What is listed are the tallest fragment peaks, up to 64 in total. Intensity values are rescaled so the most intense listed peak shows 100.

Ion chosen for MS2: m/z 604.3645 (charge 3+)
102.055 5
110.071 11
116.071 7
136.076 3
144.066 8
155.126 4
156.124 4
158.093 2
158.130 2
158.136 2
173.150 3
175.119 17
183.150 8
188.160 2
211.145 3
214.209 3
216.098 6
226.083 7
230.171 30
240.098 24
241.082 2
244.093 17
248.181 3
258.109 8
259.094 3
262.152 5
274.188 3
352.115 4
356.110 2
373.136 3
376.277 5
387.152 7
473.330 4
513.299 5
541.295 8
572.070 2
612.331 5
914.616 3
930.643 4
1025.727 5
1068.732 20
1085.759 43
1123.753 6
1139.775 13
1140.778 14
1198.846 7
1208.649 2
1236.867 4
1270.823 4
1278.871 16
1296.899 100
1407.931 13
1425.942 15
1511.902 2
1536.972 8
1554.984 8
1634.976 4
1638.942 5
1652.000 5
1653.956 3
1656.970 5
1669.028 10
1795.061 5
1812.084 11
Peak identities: immonium E = 102.06, a1 = 116.07, b1 = 144.07, y1-NH3 = 158.09, y1 = 175.12, intact tag = 230.17, b2-H2O = 240.10, b2-NH3 = 241.08, b2 = 258.11, y2 = 274.19, NEE internal = 373.14, b3 = 387.15, y5-NH3 = 1068.73, y5 = 1085.76, y6 = 1198.85, y7-NH3 = 1278.87
Suggested sequence: (ac)-TNEEPLPK(tmt)K(tmt)VR (very high)
Mods: acetylation on the N-terminus, a TMT 6/10/11-plex tag on K8 and a TMT 6/10/11-plex tag on K9 | Molecular formula: C75[13C]8H141N19[15N]2O23 | Explained intensity: 35% | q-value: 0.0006 | Source protein: Pre-mRNA-splicing regulator WTAP (WTAP, Q15007) | Residues: 2-12 | Organism: Homo sapiens | Precursor neutral mass: 1810.072 Da | Residues the ladder does not order: E4-P5, P7-K9

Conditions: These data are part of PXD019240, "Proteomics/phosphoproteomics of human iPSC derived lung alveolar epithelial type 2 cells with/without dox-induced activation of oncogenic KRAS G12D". organism=Homo sapiens. Experimental condition: strain: iPSC line with NKX2-1 GFP and SFTPC tdTomato reporters; material: iPSC-derived alveolar epithelial type 2 cells; genotype: doxycycline-inducible KRAS G12D in AAVS1; extract: whole proteome; tmt mix: doxycycline vs vehicle. Protease used: trypsin. Instrument for these spectra: Q Exactive HF-X. Charge deconvolution was applied to those fragments whose charge was readable.